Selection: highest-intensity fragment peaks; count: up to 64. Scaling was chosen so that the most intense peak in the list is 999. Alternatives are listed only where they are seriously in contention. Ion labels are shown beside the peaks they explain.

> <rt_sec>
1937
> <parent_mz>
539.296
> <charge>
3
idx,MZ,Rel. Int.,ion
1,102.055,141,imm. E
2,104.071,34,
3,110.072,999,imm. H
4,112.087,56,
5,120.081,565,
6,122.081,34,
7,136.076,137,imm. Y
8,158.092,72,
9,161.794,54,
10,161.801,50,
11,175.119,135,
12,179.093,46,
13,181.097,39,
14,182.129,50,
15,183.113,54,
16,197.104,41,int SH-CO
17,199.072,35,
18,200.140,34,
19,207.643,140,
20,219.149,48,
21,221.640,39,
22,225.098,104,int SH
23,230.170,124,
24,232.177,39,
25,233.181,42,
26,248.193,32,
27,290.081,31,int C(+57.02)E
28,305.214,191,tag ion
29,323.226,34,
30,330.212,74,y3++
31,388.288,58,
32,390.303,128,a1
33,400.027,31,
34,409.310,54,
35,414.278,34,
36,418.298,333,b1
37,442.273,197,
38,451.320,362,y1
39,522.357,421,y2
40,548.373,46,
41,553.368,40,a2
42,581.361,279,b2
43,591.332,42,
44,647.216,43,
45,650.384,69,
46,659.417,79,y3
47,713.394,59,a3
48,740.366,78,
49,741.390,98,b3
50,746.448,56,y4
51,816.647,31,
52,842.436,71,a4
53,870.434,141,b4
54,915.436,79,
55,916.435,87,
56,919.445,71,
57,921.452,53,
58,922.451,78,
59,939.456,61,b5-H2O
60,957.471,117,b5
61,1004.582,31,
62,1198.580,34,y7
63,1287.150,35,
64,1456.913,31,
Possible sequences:
* (+304.21)-LYC(+57.02)ESHAK(+304.21), probability 99%
Chemical formula: C59[13C]14H116N14[15N]4O20S; Monoisotopic mass: 1614.8685 Da; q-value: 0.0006; Stretches of unproven order: none

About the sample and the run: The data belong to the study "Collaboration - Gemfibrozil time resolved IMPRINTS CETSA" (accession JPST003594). Biological source: Homo sapiens. Conditions of this sample: strain: PC3; fraction: 12. enzyme=trypsin. How were the spectra acquired? On Q Exactive, using HCD.